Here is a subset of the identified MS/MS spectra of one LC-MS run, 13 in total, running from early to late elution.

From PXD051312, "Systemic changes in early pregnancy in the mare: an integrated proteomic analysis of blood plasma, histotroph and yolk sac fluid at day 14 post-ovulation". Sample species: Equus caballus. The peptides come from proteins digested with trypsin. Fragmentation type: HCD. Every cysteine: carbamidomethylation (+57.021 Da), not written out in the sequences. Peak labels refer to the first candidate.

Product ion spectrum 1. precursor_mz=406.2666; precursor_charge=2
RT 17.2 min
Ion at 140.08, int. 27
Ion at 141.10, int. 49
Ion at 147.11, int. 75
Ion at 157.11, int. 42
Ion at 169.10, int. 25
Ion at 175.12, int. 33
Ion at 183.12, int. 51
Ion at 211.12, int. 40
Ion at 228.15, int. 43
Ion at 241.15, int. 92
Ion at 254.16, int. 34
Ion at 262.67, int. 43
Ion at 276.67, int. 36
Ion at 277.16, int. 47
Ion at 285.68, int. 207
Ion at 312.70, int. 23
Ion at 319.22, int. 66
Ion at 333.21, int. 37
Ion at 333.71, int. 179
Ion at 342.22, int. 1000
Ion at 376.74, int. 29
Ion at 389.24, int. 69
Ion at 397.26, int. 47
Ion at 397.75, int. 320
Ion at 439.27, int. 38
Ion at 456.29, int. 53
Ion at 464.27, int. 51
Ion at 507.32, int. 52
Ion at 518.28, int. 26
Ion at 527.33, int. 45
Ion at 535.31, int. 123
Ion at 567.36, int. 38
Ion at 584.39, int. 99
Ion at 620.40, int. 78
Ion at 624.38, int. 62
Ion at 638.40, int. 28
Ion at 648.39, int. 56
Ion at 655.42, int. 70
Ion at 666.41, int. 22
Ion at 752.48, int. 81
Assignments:
397.75 prec-NH3²⁺
535.31 b5-NH3
584.39 y5
241.15 b4²⁺
147.11 y1
655.42 y6
648.39 b6-NH3
464.27 b4-NH3
397.26 prec-H2O²⁺
228.15 b2
211.12 b2-NH3
567.36 y5-NH3
333.21 b6²⁺
276.67 b5²⁺
638.40 y6-NH3
Proposed peptides:
1) RAPRALK (confidence 0.99)
Modified residues: none | Calculated monoisotopic mass: 810.5188 Da | Mass error: -0.2 ppm

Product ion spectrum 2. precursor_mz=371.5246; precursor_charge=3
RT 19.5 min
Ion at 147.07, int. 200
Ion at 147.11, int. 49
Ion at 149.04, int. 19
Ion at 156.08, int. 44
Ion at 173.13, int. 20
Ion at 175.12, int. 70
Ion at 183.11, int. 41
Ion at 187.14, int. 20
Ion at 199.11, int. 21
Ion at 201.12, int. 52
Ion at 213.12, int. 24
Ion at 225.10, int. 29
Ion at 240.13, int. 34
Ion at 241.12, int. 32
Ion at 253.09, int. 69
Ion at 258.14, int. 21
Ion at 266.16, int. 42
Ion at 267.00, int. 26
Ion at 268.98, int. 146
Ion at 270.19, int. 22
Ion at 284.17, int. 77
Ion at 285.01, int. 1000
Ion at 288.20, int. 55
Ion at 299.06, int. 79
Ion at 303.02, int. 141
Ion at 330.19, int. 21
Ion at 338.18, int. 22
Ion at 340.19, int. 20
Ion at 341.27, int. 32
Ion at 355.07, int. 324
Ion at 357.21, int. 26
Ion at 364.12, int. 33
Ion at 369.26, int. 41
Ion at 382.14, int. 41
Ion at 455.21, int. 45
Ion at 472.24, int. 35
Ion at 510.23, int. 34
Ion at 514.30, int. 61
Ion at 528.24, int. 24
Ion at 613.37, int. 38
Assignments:
284.17 y2
147.11 y1
455.21 b4-NH3
266.16 y2-H2O
472.24 b4
510.23 y4-H2O
240.13 b2-H2O
241.12 b2-NH3
357.21 b3
528.24 y4
258.14 b2
340.19 b3-NH3
Proposed peptides:
1) KEVDLEDHK (confidence 0.90)
Modified residues: none | Calculated monoisotopic mass: 1111.5510 Da | Mass error: +0.9 ppm

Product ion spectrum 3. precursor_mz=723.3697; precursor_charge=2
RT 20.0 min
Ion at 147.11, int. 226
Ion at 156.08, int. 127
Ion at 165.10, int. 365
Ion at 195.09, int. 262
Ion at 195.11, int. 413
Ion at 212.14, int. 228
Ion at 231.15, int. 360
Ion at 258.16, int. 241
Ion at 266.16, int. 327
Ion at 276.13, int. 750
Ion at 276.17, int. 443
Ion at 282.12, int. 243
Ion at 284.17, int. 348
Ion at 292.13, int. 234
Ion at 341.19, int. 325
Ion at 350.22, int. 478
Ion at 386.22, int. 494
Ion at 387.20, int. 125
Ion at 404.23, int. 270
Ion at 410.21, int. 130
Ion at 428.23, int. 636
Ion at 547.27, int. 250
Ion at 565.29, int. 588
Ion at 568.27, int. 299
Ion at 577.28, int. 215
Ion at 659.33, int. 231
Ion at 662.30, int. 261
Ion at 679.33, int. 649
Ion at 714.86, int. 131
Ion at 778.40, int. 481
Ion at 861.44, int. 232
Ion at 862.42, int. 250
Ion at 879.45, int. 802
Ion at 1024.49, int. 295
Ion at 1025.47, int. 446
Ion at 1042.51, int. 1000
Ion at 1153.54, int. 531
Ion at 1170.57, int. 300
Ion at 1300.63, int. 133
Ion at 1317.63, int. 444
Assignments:
1042.51 y9
879.45 y8
276.13 int FQ
679.33 y6
428.23 y4
565.29 y5
1153.54 y10-NH3
386.22 b3-H2O
778.40 y7
1025.47 y9-NH3
1317.63 y11
276.17 b2
284.17 y2
266.16 y2-H2O
341.19 y3
1170.57 y10
1024.49 y9-H2O
404.23 b3
195.09 int GH
662.30 y6-NH3
862.42 y8-NH3
547.27 y5-H2O
282.12 int HSG
258.16 b2-H2O
292.13 int QY
861.44 y8-H2O
659.33 y11²⁺
147.11 y1
577.28 y10-NH3²⁺
714.86 prec-NH3²⁺
410.21 y4-H2O
387.20 b3-NH3
Proposed peptides:
1) KFQYTVNHSGHK (confidence 0.99)
Modified residues: none | Calculated monoisotopic mass: 1444.7211 Da | Mass error: +2.6 ppm

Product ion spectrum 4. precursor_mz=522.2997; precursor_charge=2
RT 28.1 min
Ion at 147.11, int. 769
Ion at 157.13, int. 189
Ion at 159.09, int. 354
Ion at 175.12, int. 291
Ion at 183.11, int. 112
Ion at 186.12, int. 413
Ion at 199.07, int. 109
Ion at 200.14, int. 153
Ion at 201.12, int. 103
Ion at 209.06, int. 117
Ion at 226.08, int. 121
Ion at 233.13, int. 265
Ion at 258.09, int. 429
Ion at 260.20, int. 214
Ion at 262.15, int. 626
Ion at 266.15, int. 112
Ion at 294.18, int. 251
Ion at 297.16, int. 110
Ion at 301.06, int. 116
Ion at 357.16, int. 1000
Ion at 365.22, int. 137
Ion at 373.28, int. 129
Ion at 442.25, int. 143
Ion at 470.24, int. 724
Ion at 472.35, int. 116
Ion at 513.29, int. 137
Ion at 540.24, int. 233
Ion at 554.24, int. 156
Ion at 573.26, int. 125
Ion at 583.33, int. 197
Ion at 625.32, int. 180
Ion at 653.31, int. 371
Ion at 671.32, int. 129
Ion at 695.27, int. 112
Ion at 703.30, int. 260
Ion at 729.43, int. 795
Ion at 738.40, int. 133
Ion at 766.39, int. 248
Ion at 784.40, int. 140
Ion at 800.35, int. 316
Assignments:
357.16 int PCV
729.43 y6
147.11 y1
470.24 int PCVI
653.31 b6-H2O
766.39 b7-H2O
260.20 y2
583.33 int PCVII
554.24 b5-H2O
784.40 b7
365.22 y6²⁺
513.29 prec-H2O²⁺
373.28 y3
671.32 b6
472.35 y4
297.16 b3-H2O
Proposed peptides:
1) EGKPCVIIK (confidence 0.99)
Modified residues: only the fixed ones | Calculated monoisotopic mass: 1042.5845 Da | Mass error: +0.3 ppm

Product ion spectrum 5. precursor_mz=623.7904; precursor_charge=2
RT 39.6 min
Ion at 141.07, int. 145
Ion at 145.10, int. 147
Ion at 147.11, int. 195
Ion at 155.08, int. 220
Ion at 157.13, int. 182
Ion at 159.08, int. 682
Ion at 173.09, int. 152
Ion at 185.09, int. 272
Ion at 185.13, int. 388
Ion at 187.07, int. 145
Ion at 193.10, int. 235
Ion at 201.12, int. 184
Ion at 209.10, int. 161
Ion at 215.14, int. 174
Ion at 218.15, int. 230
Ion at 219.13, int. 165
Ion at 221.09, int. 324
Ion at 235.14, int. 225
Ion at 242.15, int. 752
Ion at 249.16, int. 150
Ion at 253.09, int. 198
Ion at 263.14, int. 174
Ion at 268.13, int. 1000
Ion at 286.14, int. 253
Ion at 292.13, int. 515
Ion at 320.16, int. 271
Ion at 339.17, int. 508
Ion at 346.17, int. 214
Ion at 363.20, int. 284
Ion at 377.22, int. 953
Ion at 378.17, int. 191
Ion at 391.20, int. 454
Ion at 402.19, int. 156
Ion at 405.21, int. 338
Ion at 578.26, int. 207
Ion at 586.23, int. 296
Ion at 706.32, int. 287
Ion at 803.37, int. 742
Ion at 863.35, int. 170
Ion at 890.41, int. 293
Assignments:
268.13 b3-H2O
803.37 y9
339.17 b4-H2O
890.41 y10
706.32 y8
185.09 b2
286.14 b3
218.15 y2
578.26 y6
147.11 y1
201.12 y2-NH3
402.19 y9²⁺
Proposed peptides:
1) (ac)-AATASPGAGGMDAK (confidence 0.99)
Modified residues: acetylation on the N-terminus | Calculated monoisotopic mass: 1245.5660 Da | Mass error: +0.2 ppm

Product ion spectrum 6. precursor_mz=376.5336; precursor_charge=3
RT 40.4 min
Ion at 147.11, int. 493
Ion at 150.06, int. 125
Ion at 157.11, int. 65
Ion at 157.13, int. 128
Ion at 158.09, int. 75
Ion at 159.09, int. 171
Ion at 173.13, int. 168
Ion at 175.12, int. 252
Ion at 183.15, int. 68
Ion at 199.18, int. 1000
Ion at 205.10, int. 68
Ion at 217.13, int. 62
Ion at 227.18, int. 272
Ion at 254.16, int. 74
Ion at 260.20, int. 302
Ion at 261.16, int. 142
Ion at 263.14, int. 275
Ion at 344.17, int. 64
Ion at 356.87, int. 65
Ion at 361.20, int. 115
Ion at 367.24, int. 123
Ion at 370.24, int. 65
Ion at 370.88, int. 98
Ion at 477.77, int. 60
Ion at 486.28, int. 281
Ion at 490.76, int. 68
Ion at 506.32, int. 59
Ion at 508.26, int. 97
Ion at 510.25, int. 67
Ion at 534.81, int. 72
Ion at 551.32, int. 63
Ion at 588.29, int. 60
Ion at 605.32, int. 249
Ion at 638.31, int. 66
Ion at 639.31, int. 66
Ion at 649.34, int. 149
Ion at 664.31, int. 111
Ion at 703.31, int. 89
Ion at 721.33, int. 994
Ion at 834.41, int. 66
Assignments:
147.11 y1
260.20 y2
205.10 b2
490.76 y9²⁺
Proposed peptides:
1) FGTRFGSDLK (confidence 0.90)
Modified residues: none | Calculated monoisotopic mass: 1126.5771 Da | Mass error: +1.6 ppm

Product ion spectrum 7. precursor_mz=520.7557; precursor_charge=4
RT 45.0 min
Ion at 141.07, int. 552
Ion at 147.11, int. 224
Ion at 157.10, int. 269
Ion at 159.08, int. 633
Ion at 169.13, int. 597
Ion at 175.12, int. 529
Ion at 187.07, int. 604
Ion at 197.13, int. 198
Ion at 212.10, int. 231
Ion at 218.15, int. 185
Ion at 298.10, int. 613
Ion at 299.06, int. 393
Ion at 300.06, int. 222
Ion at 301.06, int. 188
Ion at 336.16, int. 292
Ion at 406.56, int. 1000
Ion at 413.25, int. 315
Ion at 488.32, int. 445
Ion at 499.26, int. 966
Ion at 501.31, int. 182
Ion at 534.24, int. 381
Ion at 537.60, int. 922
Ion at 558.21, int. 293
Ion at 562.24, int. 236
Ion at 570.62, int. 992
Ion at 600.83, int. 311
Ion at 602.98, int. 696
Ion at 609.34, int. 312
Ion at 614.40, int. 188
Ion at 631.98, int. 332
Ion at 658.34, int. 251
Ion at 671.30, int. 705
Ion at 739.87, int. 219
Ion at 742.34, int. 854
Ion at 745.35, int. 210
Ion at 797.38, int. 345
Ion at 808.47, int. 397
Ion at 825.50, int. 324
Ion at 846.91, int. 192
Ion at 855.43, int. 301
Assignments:
406.56 y11³⁺
570.62 y15³⁺
499.26 y13³⁺
537.60 y14³⁺
602.98 y16³⁺
159.08 a2
187.07 b2
169.13 int PV-CO
175.12 y1
488.32 y4
797.38 y14-NH3²⁺
631.98 y17³⁺
609.34 y11²⁺
600.83 y11-NH3²⁺
855.43 y15²⁺
658.34 y12-NH3²⁺
739.87 y13-NH3²⁺
197.13 int PV
846.91 y15-NH3²⁺
Proposed peptides:
1) GESPVDYDGGRTRSDIISR (confidence 0.90)
Modified residues: none | Calculated monoisotopic mass: 2078.9981 Da | Mass error: -2.1 ppm

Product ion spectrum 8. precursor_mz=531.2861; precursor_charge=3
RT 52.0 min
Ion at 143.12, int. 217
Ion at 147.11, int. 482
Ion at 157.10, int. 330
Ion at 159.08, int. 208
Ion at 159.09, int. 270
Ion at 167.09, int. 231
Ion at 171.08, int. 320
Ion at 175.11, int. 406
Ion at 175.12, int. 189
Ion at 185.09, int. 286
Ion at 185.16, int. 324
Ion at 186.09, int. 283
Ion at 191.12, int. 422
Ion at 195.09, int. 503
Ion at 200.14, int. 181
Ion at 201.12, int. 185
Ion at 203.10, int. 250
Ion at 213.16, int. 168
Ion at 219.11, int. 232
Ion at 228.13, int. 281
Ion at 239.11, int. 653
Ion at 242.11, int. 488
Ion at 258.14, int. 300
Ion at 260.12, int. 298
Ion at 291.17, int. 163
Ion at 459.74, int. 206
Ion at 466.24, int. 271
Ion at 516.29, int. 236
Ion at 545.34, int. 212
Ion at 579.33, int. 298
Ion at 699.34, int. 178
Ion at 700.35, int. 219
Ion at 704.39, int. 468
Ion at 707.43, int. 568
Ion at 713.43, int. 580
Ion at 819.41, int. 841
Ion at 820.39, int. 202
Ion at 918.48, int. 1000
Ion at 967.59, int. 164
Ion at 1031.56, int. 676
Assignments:
918.48 y7
819.41 y6
1031.56 y8
242.11 int TSA-H2O
147.11 y1
704.39 y5
175.11 a2
258.14 y2-NH3
260.12 int TSA
185.09 b2-H2O
203.10 b2
516.29 y8²⁺
459.74 y7²⁺
Proposed peptides:
1) TTTSAVIVDCLRQK (confidence 0.90)
Modified residues: only the fixed ones | Calculated monoisotopic mass: 1590.8399 Da | Mass error: -2.2 ppm

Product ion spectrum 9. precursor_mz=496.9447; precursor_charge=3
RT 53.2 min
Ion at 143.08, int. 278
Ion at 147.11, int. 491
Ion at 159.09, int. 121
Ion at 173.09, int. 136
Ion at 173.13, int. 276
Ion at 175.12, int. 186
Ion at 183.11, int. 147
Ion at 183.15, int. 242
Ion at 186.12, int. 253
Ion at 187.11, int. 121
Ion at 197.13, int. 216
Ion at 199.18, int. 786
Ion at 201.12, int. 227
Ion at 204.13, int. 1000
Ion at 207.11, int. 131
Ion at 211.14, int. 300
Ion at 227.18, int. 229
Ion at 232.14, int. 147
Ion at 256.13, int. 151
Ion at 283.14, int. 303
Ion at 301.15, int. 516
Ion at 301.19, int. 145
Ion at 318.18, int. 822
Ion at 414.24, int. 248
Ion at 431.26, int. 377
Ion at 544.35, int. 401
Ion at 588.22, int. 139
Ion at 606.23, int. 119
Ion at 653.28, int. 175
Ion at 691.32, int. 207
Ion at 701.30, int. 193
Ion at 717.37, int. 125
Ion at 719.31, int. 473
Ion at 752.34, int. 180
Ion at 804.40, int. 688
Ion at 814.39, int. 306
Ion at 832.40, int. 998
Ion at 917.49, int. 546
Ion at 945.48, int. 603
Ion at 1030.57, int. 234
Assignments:
204.13 y2
832.40 b7
318.18 y3
199.18 a2
804.40 a7
945.48 b8
917.49 a8
301.15 y3-NH3
147.11 y1
544.35 y5
431.26 y4
814.39 b7-H2O
173.13 int SI-CO
186.12 y2-H2O
414.24 y4-NH3
227.18 b2
201.12 int SI
183.11 int SI-H2O
187.11 y2-NH3
Proposed peptides:
1) ILDRCSSILLNGK (confidence 0.99)
Modified residues: only the fixed ones | Calculated monoisotopic mass: 1487.8130 Da | Mass error: -0.5 ppm

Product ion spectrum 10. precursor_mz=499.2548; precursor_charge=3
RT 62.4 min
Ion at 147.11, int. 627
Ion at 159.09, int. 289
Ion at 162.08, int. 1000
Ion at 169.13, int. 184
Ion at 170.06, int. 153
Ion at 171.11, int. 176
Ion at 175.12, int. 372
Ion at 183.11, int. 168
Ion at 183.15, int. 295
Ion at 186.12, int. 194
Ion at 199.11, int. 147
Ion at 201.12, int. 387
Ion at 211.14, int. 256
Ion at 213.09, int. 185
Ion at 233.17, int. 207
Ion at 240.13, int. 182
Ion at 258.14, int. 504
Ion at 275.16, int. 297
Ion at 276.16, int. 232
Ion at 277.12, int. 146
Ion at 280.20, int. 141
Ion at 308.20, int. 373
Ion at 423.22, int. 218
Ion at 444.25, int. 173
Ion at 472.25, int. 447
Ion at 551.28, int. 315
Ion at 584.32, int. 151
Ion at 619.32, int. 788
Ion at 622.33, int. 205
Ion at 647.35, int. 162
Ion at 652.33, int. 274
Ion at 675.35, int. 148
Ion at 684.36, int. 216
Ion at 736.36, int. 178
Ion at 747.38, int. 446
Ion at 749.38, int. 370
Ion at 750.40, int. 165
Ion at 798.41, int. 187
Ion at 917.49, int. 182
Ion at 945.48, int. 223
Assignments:
147.11 y1
258.14 y2-H2O
472.25 int SRLD
747.38 b7
749.38 y7
551.28 y5
652.33 y6
276.16 y2
945.48 b9
423.22 y3
684.36 y12²⁺
917.49 a9
675.35 y12-H2O²⁺
Proposed peptides:
1) GAFSRLDPTGAFEK (confidence 0.99)
Modified residues: none | Calculated monoisotopic mass: 1494.7467 Da | Mass error: -2.8 ppm

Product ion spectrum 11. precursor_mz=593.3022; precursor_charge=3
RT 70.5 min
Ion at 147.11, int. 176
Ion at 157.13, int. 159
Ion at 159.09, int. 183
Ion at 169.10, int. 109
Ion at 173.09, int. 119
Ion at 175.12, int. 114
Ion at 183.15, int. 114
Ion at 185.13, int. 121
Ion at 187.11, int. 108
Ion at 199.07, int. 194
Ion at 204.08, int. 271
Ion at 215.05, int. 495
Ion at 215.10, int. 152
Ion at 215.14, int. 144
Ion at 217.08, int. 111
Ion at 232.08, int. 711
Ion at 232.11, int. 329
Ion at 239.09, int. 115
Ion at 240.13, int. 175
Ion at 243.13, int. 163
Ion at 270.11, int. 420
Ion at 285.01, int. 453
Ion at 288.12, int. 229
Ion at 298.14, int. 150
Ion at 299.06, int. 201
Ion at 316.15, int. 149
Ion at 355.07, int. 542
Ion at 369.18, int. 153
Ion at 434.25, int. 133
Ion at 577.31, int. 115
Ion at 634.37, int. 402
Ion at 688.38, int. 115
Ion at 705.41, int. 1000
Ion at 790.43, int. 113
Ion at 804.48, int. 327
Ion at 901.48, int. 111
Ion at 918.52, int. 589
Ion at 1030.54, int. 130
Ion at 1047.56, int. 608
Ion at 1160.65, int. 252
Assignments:
705.41 y6
232.08 b2
1047.56 y9
918.52 y8
270.11 int DTA-H2O
634.37 y5
804.48 y7
204.08 a2
1160.65 y10
288.12 int DTA
199.07 int DT-H2O
147.11 y1
243.13 int LE
157.13 int AL-CO
215.10 int VD
298.14 int VDT-H2O
316.15 int VDT
215.14 int LE-CO
434.25 y3
1030.54 y9-NH3
185.13 int AL
173.09 int TA
688.38 y6-NH3
217.08 int DT
187.11 int VD-CO
Proposed peptides:
1) ACVDTALENVASLRMK (confidence 0.99)
Modified residues: only the fixed ones | Calculated monoisotopic mass: 1776.8862 Da | Mass error: -0.8 ppm

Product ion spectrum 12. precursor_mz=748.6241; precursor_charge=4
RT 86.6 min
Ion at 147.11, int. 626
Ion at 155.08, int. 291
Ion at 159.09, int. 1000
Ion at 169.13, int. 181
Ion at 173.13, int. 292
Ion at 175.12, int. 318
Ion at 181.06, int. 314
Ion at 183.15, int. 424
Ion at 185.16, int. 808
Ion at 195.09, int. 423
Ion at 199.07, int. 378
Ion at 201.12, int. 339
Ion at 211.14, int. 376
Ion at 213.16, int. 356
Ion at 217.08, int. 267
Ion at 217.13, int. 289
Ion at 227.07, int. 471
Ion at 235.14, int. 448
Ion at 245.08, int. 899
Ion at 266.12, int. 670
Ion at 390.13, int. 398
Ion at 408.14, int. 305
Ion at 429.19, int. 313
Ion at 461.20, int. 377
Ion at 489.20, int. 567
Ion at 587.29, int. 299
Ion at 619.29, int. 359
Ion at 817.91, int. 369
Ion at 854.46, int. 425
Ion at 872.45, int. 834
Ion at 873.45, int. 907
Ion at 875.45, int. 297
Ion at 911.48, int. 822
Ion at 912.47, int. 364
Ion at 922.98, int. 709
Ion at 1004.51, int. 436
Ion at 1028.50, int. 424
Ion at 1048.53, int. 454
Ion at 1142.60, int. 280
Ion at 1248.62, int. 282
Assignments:
159.09 immonium W
245.08 b2
872.45 b15²⁺
911.48 y8
185.16 int VL-CO
922.98 y16²⁺
266.12 int AGH
147.11 y1
489.20 b4-H2O
227.07 b2-H2O
1048.53 y9
1004.51 y17²⁺
854.46 y7
183.15 int PI-CO
195.09 int GH
390.13 b3-H2O
211.14 int PI
817.91 y14²⁺
213.16 int VL
201.12 int SI
429.19 int AGHY
408.14 b3
173.13 int SI-CO
155.08 int GP
1248.62 y11
217.08 a2
Proposed peptides:
1) EDYVLVAGHYPIWSIAEHGPTHCLVK (confidence 0.90)
Modified residues: only the fixed ones | Calculated monoisotopic mass: 2990.4749 Da | Mass error: -2.5 ppm

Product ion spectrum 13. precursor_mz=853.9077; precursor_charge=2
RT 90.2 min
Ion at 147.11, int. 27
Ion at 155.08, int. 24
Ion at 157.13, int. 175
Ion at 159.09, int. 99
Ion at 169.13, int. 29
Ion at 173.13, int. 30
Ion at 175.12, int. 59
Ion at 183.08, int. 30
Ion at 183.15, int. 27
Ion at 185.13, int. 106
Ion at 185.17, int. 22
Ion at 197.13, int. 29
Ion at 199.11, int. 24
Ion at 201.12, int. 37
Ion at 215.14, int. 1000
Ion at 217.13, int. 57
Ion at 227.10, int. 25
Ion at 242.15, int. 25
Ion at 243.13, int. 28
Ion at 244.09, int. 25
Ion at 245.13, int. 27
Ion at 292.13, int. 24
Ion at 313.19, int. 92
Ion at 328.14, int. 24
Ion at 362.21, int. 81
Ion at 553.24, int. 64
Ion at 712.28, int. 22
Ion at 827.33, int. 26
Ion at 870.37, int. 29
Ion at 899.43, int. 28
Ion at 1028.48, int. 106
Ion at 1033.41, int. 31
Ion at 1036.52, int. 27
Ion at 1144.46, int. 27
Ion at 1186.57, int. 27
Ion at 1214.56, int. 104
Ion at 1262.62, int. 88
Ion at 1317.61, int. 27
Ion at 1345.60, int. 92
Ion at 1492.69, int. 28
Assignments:
215.14 y2
157.13 a2
185.13 b2
1028.48 b10
1214.56 b11
159.09 immonium W
313.19 b3
1345.60 b12
362.21 y3
217.13 int FP-CO
197.13 y2-H2O
899.43 b9
245.13 int FP
1317.61 a12
242.15 int IQ
292.13 int QY
Proposed peptides:
1) AIQYGTGAHEWMFPV (confidence 0.98)
Modified residues: none | Calculated monoisotopic mass: 1705.7923 Da | Mass error: +5.0 ppm